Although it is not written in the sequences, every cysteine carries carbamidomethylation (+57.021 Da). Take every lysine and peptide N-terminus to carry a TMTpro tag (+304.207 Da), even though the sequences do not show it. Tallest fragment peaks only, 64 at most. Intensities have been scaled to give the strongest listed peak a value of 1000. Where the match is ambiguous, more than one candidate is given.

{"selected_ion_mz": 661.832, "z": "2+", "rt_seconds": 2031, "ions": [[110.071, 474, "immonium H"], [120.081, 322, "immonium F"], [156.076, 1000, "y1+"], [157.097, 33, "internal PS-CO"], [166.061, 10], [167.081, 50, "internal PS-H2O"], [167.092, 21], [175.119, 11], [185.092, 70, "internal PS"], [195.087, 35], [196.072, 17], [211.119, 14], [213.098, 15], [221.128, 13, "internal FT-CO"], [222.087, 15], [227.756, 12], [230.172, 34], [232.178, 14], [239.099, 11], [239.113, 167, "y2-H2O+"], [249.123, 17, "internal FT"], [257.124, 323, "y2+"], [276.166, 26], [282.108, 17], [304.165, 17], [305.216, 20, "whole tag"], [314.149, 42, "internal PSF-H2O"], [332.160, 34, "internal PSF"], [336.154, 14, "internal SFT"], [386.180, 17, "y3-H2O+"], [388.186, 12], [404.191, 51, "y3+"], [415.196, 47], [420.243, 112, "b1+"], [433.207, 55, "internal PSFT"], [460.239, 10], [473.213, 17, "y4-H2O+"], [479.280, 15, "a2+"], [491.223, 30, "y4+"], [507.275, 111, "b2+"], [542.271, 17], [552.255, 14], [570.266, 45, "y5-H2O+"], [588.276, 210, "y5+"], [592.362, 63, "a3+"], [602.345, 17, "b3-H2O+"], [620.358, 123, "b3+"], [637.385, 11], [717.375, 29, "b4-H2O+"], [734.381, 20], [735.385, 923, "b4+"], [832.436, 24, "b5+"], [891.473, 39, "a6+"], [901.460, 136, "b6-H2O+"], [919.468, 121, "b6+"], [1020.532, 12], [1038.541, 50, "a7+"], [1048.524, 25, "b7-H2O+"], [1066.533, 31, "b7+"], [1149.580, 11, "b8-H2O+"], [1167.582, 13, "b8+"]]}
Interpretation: DSLDPSFTH (0.99)
Modifications: only the fixed ones
Calculated monoisotopic mass: 1321.6475 Da
Cleavages seen: 8 of 8
Peptide ends: one end was not made by the enzyme

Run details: organism=Homo sapiens. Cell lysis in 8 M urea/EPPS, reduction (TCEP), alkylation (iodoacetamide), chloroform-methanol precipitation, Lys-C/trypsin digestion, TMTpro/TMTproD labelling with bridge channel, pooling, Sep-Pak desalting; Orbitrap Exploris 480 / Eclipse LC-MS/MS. Sample conditions: material: cells. Protease: trypsin. These are HCD spectra.